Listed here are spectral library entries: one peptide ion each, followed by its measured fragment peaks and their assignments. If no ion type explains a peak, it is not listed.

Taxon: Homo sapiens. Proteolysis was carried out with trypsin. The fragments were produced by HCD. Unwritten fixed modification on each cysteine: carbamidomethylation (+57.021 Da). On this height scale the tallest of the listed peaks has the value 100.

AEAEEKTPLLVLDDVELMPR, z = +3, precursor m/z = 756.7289
974.463  100 "y8", 175.119  80 "y1", 201.086  79 "b2",
744.408  71 "y6", 272.172  71 "y2", 969.485  69 "b9",
516.298  66 "y4", 645.337  65 "y5", 173.092  59 "a2",
859.434  55 "y7", 255.146  52 "y2-17", 102.056  46 "E immonium",
1087.541  46 "y9", 403.211  24 "y3", 104.054  19 "M immonium",
1082.583  17 "b10", 330.128  15 "int. EAE"
Certainty: 99%

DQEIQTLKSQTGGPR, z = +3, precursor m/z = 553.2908
707.890  100 "y13^2+", 702.357  99 "y7", 578.316  88 "y11-17^2+",
244.094  84 "b2", 643.368  74 "y12^2+", 373.137  59 "b3",
830.453  55 "y8", 586.826  52 "y11^2+", 577.821  49 "y11-18^2+",
522.796  45 "y10^2+", 227.067  33 "b2-17", 698.884  32 "y13-18^2+",
487.266  32 "y5", 415.729  31 "y8^2+", 1044.584  28 "y10",
943.537  26 "y9", 356.110  25 "b3-17", 386.216  25 "y4",
615.324  17 "y6", 226.083  15 "b2-18", 215.140  13 "int. TL",
472.277  13 "y9^2+", 763.408  11 "y14-17^2+", 216.099  10 "a2",
242.152  9 "int. IQ", 353.184  8 "int. QEI-18", 634.861  8 "y12-17^2+",
634.360  8 "y12-18^2+", 230.115  8 "int. QT", 343.201  8 "int. IQT",
325.190  7 "int. IQT-18", 513.789  7 "y10-18^2+", 1172.644  7 "y11",
187.145  7 "int. TL-28", 685.333  7 "y7-17", 212.104  6 "int. GGP",
242.188  6 "int. LK", 355.128  6 "b3-18", 197.130  6 "int. TL-18",
684.351  5 "y7-18", 329.193  5 "y3", 371.195  5 "int. QEI"
Certainty: 99%

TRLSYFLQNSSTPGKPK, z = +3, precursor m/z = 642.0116
768.401  100 "b6", 881.484  63 "b7", 526.333  62 "y5",
283.176  61 "int. PGK", 621.333  42 "b5", 1009.539  39 "b8",
915.482  38 "y9", 244.165  32 "y2", 801.444  29 "y8",
714.412  26 "y7", 129.102  23 "y1-18", 120.081  23 "F immonium",
853.493  18 "a7", 740.409  18 "a6", 627.383  16 "y6",
1026.528  12 "y10-17", 1043.536  10 "y10", 242.149  9 "int. LQ",
898.467  9 "y9-17", 202.082  8 "int. NS", 186.123  8 "b3^2+",
136.075  8 "Y immonium", 513.767  8 "y10-17^2+", 636.336  7 "p-17^3+",
513.272  7 "y10-18^2+", 243.108  7 "int. QN", 226.154  7 "y2-18",
593.336  7 "a5", 458.268  6 "b4", 147.112  6 "y1",
441.245  6 "b7^2+", 429.281  6 "y4", 605.808  6 "b10^2+",
263.670  6 "y5^2+", 505.272  3 "b8^2+", 1123.587  3 "b9",
562.298  3 "b9^2+", 384.704  3 "b6^2+"
Certainty: 99%